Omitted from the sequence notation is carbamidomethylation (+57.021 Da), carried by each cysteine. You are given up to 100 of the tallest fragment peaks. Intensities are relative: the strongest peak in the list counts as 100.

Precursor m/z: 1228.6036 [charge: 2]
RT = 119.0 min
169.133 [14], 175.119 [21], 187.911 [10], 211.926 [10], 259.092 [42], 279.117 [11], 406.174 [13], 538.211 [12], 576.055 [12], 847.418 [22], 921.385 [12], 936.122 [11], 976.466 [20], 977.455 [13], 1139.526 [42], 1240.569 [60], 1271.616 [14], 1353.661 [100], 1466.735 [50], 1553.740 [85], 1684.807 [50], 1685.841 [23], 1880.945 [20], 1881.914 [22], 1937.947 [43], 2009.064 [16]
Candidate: EEIFGPVMSILTYESEDEVIR
Chance of being right: 99%
Modified residues: none
Calculated monoisotopic mass: 2455.1829 Da
Precursor mass error: +4.0 ppm
Explained intensity: 63%
Source protein: Betaine aldehyde dehydrogenase (betB, Q7AH91)
Residues: 386-406
Protein's organism: Escherichia coli
Neutral mass: 2455.193 Da
Fragment ions: y1 (175.119), y7 (847.418), y8 (976.466), y9 (1139.526), y10 (1240.569), y11 (1353.661), y12 (1466.735), y14 (1684.807), y16 (1880.945), y17 (1937.947), b2 (259.092)

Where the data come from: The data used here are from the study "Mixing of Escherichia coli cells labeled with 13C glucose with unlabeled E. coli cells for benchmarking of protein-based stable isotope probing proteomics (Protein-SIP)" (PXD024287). The sample was obtained from Escherichia coli. Experimental condition: strain: K-12; material: cell pellet; medium: M9 minimal medium with glucose. Proteins were subjected to digestion with trypsin. The mass spectrometer used was Q Exactive Plus, with HCD as the fragmentation method.